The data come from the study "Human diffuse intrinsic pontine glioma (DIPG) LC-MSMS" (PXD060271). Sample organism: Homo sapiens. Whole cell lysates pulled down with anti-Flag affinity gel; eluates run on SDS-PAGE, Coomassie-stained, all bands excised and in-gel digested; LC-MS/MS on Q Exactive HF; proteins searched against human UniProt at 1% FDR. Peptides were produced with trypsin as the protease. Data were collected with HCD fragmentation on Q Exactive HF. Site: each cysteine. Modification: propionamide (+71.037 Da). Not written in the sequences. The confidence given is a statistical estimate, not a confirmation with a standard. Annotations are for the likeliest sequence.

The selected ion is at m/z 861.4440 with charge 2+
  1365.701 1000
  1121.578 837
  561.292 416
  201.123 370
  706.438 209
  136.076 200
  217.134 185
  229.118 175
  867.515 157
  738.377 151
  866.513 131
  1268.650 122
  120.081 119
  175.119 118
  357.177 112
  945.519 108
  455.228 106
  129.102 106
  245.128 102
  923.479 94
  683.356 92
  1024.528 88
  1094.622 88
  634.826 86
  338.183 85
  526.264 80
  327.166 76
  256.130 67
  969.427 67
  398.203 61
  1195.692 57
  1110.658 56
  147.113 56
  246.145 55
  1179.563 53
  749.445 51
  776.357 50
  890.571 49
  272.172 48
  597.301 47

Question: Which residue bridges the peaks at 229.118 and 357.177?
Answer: Subtraction gives 128.059, which matches the residue mass of glutamine (Q) (128.059).

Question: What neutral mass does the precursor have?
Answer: 1720.873 Da, obtained as 2 × (m/z − 1.00728).

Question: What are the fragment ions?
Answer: [(175.119, "y(1)"), (338.183, "y(2)"), (923.479, "y(7)"), (1024.528, "y(8)"), (1121.578, "y(9)"), (561.292, "y(9)^2"), (1268.650, "y(10)"), (634.826, "y(10)^2"), (1365.701, "y(11)"), (683.356, "y(11)^2"), (229.118, "b(2)"), (357.177, "b(3)"), (738.377, "y(12)-18^2"), (201.123, "a(2)"), (217.134, "int(PF-28)"), (245.128, "int(PF)"), (120.081, "F immonium"), (136.076, "Y immonium")]

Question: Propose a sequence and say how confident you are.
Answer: DLQPFPTCQALVYR
Assignment confidence: firm, 99%

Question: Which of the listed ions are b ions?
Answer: b2 and b3.

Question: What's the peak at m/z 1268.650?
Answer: What appears at m/z 1268.650 is y(10), namely the last 10 residues (FPTCQALVYR), charge 1+.

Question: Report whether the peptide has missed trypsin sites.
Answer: No.